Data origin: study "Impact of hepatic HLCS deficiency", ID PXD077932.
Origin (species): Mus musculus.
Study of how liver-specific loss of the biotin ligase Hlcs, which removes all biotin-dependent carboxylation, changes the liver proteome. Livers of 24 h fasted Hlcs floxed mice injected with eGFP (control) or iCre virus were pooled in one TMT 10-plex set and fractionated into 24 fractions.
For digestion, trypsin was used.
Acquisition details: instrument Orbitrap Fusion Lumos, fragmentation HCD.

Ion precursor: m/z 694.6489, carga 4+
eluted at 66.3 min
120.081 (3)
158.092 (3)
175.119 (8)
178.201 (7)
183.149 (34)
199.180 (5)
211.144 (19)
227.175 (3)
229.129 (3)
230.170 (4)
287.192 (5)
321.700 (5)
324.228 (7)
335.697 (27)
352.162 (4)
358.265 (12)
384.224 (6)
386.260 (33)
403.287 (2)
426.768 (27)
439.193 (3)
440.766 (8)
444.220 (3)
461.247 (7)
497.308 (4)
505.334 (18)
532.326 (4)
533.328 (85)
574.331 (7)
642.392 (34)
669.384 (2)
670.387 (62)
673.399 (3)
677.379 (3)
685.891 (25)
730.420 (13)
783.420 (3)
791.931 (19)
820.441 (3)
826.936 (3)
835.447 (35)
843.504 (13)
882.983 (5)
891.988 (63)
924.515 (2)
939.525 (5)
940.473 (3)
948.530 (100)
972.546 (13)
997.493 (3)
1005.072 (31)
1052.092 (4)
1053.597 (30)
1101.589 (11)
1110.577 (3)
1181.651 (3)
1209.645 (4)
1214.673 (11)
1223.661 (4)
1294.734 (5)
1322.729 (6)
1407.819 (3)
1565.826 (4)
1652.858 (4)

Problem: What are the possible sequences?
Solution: [TMT6plex]-GVFHPIIISPDRIEELGVISQAR
Probability: 0.99
Lower-ranked matches: none found

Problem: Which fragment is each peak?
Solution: 120.081 is imm F; 158.092 is y1-NH3; 175.119 is y1; 183.149 is PI-CO internal; 199.180 is II-CO internal; 211.144 is PI internal; 227.175 is II internal; 229.129 is y2-NH3; 230.170 is intact tag; 287.192 is b1; 324.228 is PII internal; 335.697 is b4 2+; 358.265 is a2; 384.224 is b5 2+; 386.260 is b2; 440.766 is b6 2+; 444.220 is y4-NH3; 461.247 is y4; 497.308 is b7 2+; 505.334 is a3; 533.328 is b3; 574.331 is y5; 642.392 is a4; 670.387 is b4; 673.399 is y6; 677.379 is y12-NH3 2+; 685.891 is y12 2+; 730.420 is y7; 783.420 is y14-NH3 2+; 791.931 is y14 2+; 826.936 is y15-NH3 2+; 835.447 is y15 2+; 843.504 is y8; 882.983 is y16-H2O 2+; 891.988 is y16 2+; 939.525 is y17-H2O 2+; 948.530 is y17 2+; 972.546 is y9; 1005.072 is y18 2+; 1052.092 is b17 2+; 1053.597 is y19 2+; 1101.589 is y10; 1214.673 is y11; 1565.826 is y14-NH3; 1652.858 is y15-NH3

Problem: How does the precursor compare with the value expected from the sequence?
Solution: Computed m/z 694.6484, giving +0.7 ppm error.